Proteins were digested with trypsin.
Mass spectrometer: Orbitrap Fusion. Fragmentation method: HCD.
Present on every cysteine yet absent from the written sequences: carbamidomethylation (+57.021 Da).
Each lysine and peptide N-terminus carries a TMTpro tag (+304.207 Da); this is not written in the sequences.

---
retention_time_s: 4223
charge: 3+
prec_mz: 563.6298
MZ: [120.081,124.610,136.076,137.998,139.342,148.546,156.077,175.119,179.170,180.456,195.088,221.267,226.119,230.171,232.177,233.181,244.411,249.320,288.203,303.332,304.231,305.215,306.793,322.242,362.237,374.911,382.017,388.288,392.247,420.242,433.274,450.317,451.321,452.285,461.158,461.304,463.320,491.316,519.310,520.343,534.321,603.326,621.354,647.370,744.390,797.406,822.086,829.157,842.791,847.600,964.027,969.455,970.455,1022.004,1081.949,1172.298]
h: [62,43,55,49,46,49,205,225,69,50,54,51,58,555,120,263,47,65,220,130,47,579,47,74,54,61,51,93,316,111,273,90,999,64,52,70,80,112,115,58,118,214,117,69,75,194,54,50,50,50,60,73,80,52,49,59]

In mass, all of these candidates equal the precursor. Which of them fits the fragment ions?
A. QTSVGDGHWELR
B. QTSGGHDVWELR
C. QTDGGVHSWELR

Choose A, QTSVGDGHWELR. b and y ions that find a matching peak: 8 for A, 6 for B and 5 for C.

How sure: very high
Assignments: 175.119 (y1), 288.203 (y2), 603.326 (y4), 797.406 (y6), 969.455 (y8), 433.274 (b1), 534.321 (b2), 621.354 (b3), 305.215 (intact tag), 970.455 (y8 13C)